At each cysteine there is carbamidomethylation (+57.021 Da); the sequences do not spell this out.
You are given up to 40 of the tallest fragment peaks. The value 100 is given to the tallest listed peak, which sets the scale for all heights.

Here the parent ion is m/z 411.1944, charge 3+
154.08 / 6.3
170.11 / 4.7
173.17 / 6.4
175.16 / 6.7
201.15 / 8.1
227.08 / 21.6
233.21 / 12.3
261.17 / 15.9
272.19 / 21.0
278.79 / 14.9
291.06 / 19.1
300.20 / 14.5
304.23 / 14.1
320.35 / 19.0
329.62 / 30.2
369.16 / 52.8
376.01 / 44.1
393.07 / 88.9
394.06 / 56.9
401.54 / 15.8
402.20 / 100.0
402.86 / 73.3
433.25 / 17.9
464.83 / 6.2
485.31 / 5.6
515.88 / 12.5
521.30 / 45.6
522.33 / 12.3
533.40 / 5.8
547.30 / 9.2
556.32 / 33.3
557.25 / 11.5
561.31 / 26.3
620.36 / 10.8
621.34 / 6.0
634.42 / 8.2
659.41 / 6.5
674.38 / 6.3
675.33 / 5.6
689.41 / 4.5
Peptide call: SHIFAT(fo)NEER (40%)
Measured neutral mass: 1230.561 Da
Ions assigned: 175.16 -> y1 | 304.23 -> y2 | 433.25 -> y3 | 547.30 -> y4 | 485.31 -> b4 | 556.32 -> b5 | 278.79 -> b5++ | 464.83 -> b8++ | 320.35 -> b3-H2O | 557.25 -> b5 iso1

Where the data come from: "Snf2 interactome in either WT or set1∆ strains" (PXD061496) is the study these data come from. The biological source of the sample is Saccharomyces cerevisiae. Cleaved with trypsin. These spectra were measured on Orbitrap Fusion. Fragments were measured at unit resolution, so match them within 0.5 m/z.